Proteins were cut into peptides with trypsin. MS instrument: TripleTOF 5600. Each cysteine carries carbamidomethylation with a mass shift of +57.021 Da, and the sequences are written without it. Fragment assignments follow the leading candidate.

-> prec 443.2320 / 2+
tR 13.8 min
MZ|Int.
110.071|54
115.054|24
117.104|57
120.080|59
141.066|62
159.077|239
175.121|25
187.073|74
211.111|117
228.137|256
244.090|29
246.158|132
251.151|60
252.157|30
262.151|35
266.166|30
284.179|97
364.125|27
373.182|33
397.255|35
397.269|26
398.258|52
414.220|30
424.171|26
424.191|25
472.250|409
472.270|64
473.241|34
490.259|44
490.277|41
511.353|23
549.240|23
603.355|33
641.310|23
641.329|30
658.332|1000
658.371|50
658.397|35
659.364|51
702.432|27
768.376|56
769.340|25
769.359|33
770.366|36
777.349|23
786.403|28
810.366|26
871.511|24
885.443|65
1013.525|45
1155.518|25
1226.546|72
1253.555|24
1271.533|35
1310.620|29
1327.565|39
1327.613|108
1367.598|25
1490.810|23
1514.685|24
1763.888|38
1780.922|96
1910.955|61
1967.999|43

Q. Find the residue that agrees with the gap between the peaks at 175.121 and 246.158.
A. Spacing 71.037 -> alanine (A), residue mass 71.037.

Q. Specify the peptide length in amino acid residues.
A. The peptide has 7 residues.

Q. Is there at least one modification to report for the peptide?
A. No, nothing to report.

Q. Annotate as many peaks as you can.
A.
- y1, 175.121
- y2, 246.158
- y4, 472.250
- y5, 658.332
- y6, 786.403
- b2, 228.137
- b3, 414.220
- y5-NH3, 641.310
- y6-H2O, 768.376
- y6-NH3, 769.359
- b2-NH3, 211.111

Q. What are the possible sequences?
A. VQWPEAR - very high

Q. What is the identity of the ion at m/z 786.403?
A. The annotation at m/z 786.403 is y6, which stands for the last 6 residues (QWPEAR), charge 1+.